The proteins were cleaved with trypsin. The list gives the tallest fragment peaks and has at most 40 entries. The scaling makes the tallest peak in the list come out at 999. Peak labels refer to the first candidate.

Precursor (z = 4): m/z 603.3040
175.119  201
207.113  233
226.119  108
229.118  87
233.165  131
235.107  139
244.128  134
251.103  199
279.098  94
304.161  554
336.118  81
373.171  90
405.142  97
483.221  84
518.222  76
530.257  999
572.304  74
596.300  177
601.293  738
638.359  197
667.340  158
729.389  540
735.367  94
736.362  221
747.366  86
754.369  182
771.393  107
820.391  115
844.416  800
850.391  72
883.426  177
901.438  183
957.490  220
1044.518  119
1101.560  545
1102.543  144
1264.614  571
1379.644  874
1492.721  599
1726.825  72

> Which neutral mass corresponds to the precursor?
2409.187 Da, calculated as (m/z − 1.00728) × 4.

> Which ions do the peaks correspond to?
y1 (175.119); int SF-CO (207.113); int LD (229.118); int SF (235.107); int DK (244.128); int DY-CO (251.103); int DY (279.098); y2 (304.161); int DYG (336.118); int GSID (373.171); b5-NH3 (483.221); y4 (530.257); b6-NH3 (596.300); y5 (601.293); b7-NH3 (667.340); y6 (729.389); b8-NH3 (754.369); b8 (771.393); y14^2 (820.391); y7 (844.416); b9-NH3 (901.438); y8 (957.490); y9 (1044.518); y10 (1101.560); y11 (1264.614); y12 (1379.644); y13 (1492.721); y15 (1726.825)

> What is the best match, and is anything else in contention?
{"QADKGLASFLDYGSIDKAPEER": "99%"}